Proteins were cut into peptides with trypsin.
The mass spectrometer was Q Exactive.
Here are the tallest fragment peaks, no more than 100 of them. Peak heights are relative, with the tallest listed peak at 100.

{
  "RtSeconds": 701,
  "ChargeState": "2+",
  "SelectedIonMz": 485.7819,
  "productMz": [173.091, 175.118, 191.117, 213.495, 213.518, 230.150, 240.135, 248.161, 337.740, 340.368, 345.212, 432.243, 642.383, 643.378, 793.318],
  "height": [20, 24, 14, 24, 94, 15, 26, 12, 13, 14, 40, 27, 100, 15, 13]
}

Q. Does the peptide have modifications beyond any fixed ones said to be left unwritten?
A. No, there is none to report.

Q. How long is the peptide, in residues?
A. Length: 9 residues.

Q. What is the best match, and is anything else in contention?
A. AEKPISPTK (confidence 0.99)

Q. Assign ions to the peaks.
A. 248.161 y(2); 345.212 y(3); 432.243 y(4); 642.383 y(6); 230.150 y(2)-H2O; 173.091 a(2)

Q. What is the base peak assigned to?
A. mz=642.383; ion=y(6); description=the last 6 residues (PISPTK), charge 1+

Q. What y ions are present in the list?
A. y2, y3, y4 and y6.

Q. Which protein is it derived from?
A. Hydroxymycolate synthase MmaA4 (mmaA4, Q79FX8), residues 5 to 13.

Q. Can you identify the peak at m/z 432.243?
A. The ion at m/z 432.243 is y(4), corresponding to the last 4 residues (SPTK), charge 1+.